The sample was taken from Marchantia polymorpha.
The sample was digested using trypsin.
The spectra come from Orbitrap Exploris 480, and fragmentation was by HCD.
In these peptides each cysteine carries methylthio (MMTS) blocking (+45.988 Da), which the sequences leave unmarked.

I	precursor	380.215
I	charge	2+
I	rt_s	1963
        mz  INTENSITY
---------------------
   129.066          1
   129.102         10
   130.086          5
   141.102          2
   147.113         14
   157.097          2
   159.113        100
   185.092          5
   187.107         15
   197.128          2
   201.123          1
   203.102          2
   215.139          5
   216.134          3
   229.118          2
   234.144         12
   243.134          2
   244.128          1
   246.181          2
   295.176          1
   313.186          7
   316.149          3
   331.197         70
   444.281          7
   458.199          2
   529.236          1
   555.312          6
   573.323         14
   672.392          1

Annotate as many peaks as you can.
| m/z | ion |
|---|---|
| 147.113 | y1 |
| 234.144 | y2 |
| 331.197 | y3 |
| 444.281 | y4 |
| 573.323 | y5 |
| 672.392 | y6 |
| 187.107 | b2 |
| 316.149 | b3 |
| 129.102 | y1-H2O |
| 130.086 | y1-NH3 |
| 216.134 | y2-H2O |
| 313.186 | y3-H2O |
| 555.312 | y5-H2O |
| 159.113 | a2 |
| 157.097 | PS-CO internal |
| 185.092 | PS internal |
| 201.123 | VE-CO internal |
| 215.139 | EI-CO internal |
| 229.118 | VE internal |
| 243.134 | EI internal |

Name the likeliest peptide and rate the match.
SVEIPSK, firm

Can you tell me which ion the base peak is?
Assignment for m/z 159.113: a2, i.e. the first 2 residues (SV), charge 1+, minus CO.

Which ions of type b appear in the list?
b2 and b3.

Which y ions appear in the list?
y1, y2, y3, y4, y5 and y6.